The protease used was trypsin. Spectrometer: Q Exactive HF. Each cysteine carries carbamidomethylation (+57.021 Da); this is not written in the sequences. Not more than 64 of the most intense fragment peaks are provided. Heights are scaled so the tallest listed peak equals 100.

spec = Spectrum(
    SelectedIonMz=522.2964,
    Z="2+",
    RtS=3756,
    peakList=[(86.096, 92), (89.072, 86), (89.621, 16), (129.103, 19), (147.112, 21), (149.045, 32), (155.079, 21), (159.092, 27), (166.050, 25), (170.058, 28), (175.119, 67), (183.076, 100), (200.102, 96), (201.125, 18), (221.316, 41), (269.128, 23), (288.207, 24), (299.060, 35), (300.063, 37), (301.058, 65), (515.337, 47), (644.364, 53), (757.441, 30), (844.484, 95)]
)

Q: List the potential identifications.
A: AQSLENILR, probability 99%

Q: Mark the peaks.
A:
y1: 175.119
y2: 288.207
y4: 515.337
y5: 644.364
y7: 844.484
b2: 200.102
b2-NH3: 183.076
b3-H2O: 269.128
internal SL: 201.125
Imm-L/I: 86.096

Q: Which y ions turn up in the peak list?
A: y1, y2, y4, y5 and y7.

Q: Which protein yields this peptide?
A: Chromosome partition protein Smc (smc, A0A0H2ZNG5, Streptococcus pneumoniae), residues 490 to 498.

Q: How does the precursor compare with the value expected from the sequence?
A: Calculated m/z: 522.2958; error: +1.1 ppm.

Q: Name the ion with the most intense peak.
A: Assignment for m/z 183.076: b2-NH3, i.e. the first 2 residues (AQ), charge 1+ after loss of ammonia.